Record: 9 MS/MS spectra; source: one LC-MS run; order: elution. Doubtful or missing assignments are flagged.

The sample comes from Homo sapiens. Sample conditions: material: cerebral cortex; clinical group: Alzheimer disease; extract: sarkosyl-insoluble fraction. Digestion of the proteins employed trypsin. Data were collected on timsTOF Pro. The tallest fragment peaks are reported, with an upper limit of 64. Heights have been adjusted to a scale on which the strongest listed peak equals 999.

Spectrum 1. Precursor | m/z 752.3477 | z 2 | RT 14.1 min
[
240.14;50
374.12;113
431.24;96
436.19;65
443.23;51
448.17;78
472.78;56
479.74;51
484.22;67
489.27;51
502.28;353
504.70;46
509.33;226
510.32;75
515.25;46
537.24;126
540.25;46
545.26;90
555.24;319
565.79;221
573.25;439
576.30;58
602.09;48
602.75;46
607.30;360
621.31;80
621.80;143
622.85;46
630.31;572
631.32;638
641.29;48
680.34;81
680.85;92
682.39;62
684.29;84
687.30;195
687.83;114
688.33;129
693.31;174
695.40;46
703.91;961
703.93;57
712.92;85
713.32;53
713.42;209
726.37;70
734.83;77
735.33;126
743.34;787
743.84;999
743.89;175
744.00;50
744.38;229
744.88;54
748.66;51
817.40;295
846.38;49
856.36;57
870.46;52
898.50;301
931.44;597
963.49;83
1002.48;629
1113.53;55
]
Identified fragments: b3 = 374.12 | y3 = 431.24 | EKAN internal = 443.23 | y4 = 502.28 | b9++ = 537.24 | a5 = 545.26 | b5-H2O = 555.24 | y9++ = 565.79 | b5 = 573.25 | y10-H2O++ = 621.31 | y10-NH3++ = 621.80 | y10++ = 630.31 | y5 = 631.32 | b6 = 687.30 | y11++ = 687.83 | y11++ isotope = 688.33 | p-H2O++ = 743.34 | p-H2O++ isotope = 743.84 | y6 = 817.40 | y7 = 931.44 | y8 = 1002.48
Best hit: EDEKANWEAQQR [0.99]
PTMs: none; Molecular formula: C62H94N20O24; Calculated monoisotopic mass: 1502.6750 Da; Matched intensity: 59%; Observed mass: 1502.681 Da

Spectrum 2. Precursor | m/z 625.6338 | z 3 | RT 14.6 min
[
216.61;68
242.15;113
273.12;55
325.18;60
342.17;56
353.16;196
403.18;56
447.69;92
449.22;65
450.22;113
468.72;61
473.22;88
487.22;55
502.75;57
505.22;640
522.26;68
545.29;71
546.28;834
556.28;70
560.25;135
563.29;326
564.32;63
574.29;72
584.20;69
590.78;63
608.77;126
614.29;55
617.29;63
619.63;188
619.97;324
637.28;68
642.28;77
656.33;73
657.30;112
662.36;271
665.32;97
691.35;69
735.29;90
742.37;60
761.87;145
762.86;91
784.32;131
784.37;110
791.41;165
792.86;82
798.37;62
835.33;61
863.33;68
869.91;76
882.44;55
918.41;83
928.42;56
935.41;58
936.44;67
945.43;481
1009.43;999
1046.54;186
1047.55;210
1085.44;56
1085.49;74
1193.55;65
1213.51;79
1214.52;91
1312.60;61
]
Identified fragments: b4-H2O++ = 216.61 | y5++ = 342.17 | b3 = 353.16 | y3 = 449.22 | b4 = 450.22 | b9-H2O++ = 473.22 | b5-H2O = 545.29 | y4 = 546.28 | b5 = 563.29 | p-H2O+++ = 619.63 | p-NH3+++ = 619.97 | b6 = 662.36 | b12++ = 665.32 | y13++ = 761.87 | y6 = 784.37 | b7 = 791.41 | b9-H2O = 945.43 | y10 = 1213.51 | y10 isotope = 1214.52 | y11 = 1312.60
Best hit: HTNPIVEN(+0.98)GQTHPC(+71.04)QK [0.85]; alternatively HTNPIVENGQ(+0.98)THPC(+71.04)QK [0.10]
The site of the modification is ambiguous.
PTMs: deamidation on N8 and propionamide on C14; Molecular formula: C78H123N25O27S; Calculated monoisotopic mass: 1873.8741 Da; Matched intensity: 43%; Observed mass: 1873.880 Da

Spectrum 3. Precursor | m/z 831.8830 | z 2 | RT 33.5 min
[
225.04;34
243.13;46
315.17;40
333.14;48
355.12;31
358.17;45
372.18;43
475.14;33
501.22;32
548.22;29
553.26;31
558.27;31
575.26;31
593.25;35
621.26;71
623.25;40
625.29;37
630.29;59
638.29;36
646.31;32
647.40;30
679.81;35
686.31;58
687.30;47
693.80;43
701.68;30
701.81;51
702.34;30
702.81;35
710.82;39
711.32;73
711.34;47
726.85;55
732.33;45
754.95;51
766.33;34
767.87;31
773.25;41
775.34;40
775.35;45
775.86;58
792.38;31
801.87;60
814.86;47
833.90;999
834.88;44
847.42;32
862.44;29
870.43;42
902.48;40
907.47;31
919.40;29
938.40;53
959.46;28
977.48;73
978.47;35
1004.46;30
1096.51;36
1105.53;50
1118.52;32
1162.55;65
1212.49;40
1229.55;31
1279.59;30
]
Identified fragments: b2 = 243.13 | b3 = 372.18 | b4 = 501.22 | y9++ = 553.26 | y5 = 621.26 | y12-H2O++ = 701.81 | y12++ = 710.82 | y6-NH3 = 732.33 | y13-H2O++ = 766.33 | y13++ = 775.34 | y7 = 862.44 | y8-H2O = 959.46 | y8 = 977.48 | y9 = 1105.53 | y10 = 1162.55
Best hit: LEEEGQS(+27.99)LKDEMAR [0.90]
PTMs: formylation on S7; Molecular formula: C67H111N19O28S; Calculated monoisotopic mass: 1661.7567 Da; Matched intensity: 19%; Observed mass: 1661.751 Da

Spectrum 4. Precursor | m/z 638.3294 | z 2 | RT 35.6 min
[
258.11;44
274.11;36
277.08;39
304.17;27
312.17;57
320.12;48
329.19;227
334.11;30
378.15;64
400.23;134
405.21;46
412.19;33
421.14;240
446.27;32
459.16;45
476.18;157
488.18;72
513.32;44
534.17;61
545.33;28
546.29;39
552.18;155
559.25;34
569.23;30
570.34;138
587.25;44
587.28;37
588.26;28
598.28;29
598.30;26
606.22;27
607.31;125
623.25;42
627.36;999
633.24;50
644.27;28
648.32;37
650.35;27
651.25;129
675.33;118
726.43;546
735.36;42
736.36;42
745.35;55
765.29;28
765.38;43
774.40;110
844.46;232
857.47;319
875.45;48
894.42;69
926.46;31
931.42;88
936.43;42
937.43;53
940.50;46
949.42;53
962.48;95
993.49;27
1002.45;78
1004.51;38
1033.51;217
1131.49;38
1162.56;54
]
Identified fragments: y2 = 304.17 | y4 = 546.29 | y5 = 675.33 | y6 = 774.40 | y7 = 875.45 | y8 = 962.48 | y9 = 1033.51 | y10 = 1162.56
Best hit: IEASTVEIEER [0.90]
PTMs: none; Molecular formula: C53H90N14O22; Calculated monoisotopic mass: 1274.6354 Da; Matched intensity: 12%; Observed mass: 1274.644 Da

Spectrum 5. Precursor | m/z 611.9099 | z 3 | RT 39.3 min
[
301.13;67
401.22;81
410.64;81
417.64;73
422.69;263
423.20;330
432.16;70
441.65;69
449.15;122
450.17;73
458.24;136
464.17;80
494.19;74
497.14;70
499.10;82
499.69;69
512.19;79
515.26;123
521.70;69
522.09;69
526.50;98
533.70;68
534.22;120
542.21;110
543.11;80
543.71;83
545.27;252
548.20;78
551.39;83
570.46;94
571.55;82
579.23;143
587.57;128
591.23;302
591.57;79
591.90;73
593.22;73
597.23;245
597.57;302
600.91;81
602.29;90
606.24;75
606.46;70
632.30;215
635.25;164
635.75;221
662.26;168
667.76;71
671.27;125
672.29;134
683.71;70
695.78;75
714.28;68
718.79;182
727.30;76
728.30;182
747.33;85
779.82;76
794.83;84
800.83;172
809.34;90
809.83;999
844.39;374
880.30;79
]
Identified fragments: none made
Best hit: not identified
Observed mass: 1832.708 Da

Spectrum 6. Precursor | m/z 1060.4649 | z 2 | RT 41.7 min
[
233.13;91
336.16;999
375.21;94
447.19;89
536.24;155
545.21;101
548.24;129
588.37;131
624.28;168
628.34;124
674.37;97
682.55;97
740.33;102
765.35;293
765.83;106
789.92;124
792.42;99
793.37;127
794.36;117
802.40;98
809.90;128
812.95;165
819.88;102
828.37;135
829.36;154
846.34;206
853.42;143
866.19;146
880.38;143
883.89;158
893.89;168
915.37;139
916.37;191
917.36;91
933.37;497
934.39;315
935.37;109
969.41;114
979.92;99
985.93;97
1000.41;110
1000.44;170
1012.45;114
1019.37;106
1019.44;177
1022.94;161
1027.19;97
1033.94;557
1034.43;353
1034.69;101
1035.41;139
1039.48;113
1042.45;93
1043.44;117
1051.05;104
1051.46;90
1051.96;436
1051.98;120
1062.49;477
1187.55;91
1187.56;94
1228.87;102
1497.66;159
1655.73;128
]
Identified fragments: y3 = 336.16 | y4-H2O = 447.19 | y5 = 536.24 | b15-H2O++ = 740.33 | y8 = 765.35 | b17++ = 828.37 | b8 = 846.34 | y9 = 880.38 | b18-H2O++ = 883.89 | b9-H2O = 915.37 | b9 = 933.37 | b20++ = 1022.94 | p-H2O++ = 1051.46 | p-NH3++ = 1051.96 | y12 = 1187.56 | b15 = 1497.66 | b17 = 1655.73
Best hit: TATC(+71.04)HSSSSPPIDAASAEPYG [0.90]
PTMs: propionamide on C4; Molecular formula: C88H134N24O35S; Calculated monoisotopic mass: 2118.9164 Da; Matched intensity: 37%; Observed mass: 2118.915 Da

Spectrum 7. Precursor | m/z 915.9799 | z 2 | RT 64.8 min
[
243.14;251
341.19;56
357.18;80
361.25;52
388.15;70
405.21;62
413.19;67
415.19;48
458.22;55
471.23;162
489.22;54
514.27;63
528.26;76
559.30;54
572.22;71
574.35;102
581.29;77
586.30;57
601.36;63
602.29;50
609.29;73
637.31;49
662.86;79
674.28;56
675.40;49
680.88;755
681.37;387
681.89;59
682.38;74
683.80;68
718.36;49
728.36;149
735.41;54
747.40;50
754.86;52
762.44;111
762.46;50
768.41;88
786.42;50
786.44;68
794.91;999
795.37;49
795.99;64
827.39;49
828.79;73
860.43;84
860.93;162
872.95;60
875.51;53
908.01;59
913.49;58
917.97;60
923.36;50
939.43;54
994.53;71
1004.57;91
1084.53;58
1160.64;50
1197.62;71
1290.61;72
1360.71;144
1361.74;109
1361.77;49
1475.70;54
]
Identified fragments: b2 = 243.14 | PSTA internal = 357.18 | b4 = 471.23 | y6 = 574.35 | b6-H2O = 637.31 | y7 = 675.40 | y14++ = 680.88 | y8 = 762.44 | y16-NH3++ = 786.42 | y16++ = 794.91 | b8 = 827.39 | y9 = 875.51 | y10 = 1004.57 | y14 = 1360.71
Best hit: LEPMPSTAEISTSGAVLK [0.90]
PTMs: none; Molecular formula: C79H135N19O28S; Calculated monoisotopic mass: 1829.9445 Da; Matched intensity: 45%; Observed mass: 1829.945 Da

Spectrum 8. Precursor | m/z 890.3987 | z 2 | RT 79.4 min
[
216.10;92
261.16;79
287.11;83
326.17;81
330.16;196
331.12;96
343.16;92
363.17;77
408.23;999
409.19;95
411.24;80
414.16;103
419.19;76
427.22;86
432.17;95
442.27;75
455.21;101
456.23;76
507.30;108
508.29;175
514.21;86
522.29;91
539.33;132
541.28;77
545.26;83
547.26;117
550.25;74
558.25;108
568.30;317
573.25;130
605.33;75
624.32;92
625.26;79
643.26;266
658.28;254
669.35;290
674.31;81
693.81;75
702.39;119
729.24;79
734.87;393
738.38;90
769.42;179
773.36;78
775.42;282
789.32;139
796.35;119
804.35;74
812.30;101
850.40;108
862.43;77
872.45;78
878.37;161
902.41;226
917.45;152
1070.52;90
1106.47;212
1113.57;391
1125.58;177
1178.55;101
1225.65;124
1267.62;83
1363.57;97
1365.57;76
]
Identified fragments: y2 = 261.16 | y3 = 408.23 | b4-H2O = 414.16 | b4 = 432.17 | y4 = 507.30 | b5 = 545.26 | y5 = 658.28 | b6 = 674.31 | b7 = 789.32 | y7 = 878.37 | b8 = 902.41 | y9 = 1106.47
Best hit: TDSQLEDLGYC(+47.98)VFNK [0.90]
PTMs: trioxidation on C11; Molecular formula: C75H114N18O30S; Calculated monoisotopic mass: 1778.7669 Da; Matched intensity: 28%; Observed mass: 1778.783 Da

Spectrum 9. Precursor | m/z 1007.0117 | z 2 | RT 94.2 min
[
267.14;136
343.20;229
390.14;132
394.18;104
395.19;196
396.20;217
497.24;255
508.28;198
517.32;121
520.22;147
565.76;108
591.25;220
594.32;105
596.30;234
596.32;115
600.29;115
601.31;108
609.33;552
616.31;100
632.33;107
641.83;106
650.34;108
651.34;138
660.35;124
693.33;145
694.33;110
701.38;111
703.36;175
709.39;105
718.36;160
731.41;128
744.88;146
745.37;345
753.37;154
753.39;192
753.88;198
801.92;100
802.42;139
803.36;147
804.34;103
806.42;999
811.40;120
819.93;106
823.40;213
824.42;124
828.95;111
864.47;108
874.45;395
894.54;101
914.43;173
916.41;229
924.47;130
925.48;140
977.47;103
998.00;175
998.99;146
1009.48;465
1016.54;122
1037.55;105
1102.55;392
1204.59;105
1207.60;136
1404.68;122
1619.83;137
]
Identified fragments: y2 = 267.14 | TLQ internal = 343.20 | y3 = 395.19 | y4 = 508.28 | y5 = 609.33 | b7 = 693.33 | b13-NH3++ = 694.33 | b14++ = 753.37 | b8 = 806.42 | b17++ = 924.47 | p-H2O++ = 998.00 | b10 = 1016.54 | y10 = 1207.60 | b13 = 1404.68
Best hit: VGADNHVLPLDC(+71.04)VTLQTF [0.90]
PTMs: propionamide on C12; Molecular formula: C89H141N23O28S; Calculated monoisotopic mass: 2012.0037 Da; Matched intensity: 30%; Observed mass: 2012.009 Da